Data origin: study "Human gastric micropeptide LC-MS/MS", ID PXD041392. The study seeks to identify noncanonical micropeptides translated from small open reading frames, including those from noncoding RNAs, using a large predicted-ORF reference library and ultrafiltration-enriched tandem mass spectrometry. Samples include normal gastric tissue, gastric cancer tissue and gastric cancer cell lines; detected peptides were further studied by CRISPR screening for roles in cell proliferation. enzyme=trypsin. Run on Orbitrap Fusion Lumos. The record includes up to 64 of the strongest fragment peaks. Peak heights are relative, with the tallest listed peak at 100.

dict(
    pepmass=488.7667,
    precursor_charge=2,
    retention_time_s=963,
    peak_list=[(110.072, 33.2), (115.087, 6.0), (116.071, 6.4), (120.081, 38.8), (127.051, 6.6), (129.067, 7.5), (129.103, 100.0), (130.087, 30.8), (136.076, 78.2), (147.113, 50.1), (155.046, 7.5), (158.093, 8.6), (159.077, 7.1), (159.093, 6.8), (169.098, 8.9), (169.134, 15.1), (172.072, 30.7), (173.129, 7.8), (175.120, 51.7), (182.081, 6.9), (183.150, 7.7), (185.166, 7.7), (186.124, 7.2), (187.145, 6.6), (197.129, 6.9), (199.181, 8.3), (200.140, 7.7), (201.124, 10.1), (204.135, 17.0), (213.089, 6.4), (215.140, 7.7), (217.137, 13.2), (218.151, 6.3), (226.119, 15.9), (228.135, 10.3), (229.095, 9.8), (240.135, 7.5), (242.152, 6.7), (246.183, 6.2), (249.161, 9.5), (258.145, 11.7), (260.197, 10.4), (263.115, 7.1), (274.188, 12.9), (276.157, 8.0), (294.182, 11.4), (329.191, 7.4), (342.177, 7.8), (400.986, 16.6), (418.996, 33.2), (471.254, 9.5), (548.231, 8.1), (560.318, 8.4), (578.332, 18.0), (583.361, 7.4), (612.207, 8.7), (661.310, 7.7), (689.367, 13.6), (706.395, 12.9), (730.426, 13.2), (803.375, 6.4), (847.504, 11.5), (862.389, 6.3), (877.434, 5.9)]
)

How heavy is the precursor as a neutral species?
975.519 Da, calculated as (m/z − 1.00728) × 2.

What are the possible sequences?
GNVQGNLFK
Assignment confidence: very strong
Could also be: nothing close

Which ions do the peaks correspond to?
y(1)-H2O = 129.103 | y(1) = 147.113 | immonium F = 120.081 | y(1)-NH3 = 130.087 | b(2) = 172.072 | y(5) = 578.332 | y(6)-NH3 = 689.367 | y(6) = 706.395 | y(2) = 294.182 | int NVQ = 342.177 | b(2)-NH3 = 155.046